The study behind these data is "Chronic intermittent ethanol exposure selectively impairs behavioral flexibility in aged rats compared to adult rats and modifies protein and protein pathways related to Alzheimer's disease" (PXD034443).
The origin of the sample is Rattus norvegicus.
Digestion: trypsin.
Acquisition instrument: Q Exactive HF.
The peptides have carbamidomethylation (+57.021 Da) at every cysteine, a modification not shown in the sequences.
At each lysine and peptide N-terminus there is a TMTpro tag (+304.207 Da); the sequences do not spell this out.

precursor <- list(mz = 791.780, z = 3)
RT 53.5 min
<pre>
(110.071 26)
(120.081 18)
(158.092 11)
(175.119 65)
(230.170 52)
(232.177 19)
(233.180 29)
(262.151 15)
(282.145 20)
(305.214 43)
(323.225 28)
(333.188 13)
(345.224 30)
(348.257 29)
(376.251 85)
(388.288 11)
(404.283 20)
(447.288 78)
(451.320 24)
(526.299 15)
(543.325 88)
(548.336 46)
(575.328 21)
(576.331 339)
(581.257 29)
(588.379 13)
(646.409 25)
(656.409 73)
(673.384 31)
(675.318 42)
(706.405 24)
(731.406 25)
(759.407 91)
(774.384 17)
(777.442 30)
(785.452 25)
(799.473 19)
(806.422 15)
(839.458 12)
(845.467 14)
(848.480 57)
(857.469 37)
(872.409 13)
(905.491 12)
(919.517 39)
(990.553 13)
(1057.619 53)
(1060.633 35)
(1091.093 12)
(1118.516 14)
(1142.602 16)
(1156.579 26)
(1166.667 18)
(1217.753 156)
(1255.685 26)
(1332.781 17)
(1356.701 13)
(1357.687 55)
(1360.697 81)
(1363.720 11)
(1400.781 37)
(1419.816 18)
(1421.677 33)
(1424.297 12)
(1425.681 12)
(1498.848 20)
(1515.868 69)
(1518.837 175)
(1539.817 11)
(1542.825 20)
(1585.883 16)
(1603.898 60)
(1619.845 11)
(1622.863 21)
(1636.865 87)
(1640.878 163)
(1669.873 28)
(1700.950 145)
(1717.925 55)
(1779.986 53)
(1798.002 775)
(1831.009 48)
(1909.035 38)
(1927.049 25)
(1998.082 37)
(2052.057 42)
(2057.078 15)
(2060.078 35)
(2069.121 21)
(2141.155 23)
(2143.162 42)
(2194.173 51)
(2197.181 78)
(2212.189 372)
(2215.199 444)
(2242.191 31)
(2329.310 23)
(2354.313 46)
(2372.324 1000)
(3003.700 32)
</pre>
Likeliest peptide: AAEPPSPSDKELPLASR - 0.99
Modified residues: only the fixed ones; Chemical formula: C92[13C]14H175N23[15N]4O33; Monoisotopic mass: 2372.3197 Da; Intensity explained: 39%; Bond coverage: 15 of 16; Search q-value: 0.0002; Protein: ATP-dependent RNA helicase SUPV3L1, mitochondrial (Supv3l1, Q5EBA1); Location: 717-733; Species: Rattus norvegicus
What each peak is:
* 175.119 = y1
* 262.151 = y2
* 333.188 = y3
* 543.325 = y5
* 656.409 = y6
* 785.452 = y7
* 1217.753 = y8
* 1332.781 = y9
* 1419.816 = y10
* 1603.898 = y12
* 1700.950 = y13
* 1798.002 = y14
* 1927.049 = y15
* 1998.082 = y16
* 376.251 = b1
* 447.288 = b2
* 576.331 = b3
* 673.384 = b4
* 857.469 = b6
* 1156.579 = b9
* 1717.925 = b11
* 1831.009 = b12
* 158.092 = y1-NH3
* 526.299 = y5-NH3
* 1498.848 = y11-H2O
* 1585.883 = y12-H2O
* 1779.986 = y14-H2O
* 1909.035 = y15-H2O
* 839.458 = b6-H2O
* 348.257 = a1
* 548.336 = a3
* 282.145 = internal PPS
* 581.257 = internal PPSPSD
* 305.214 = cleaved tag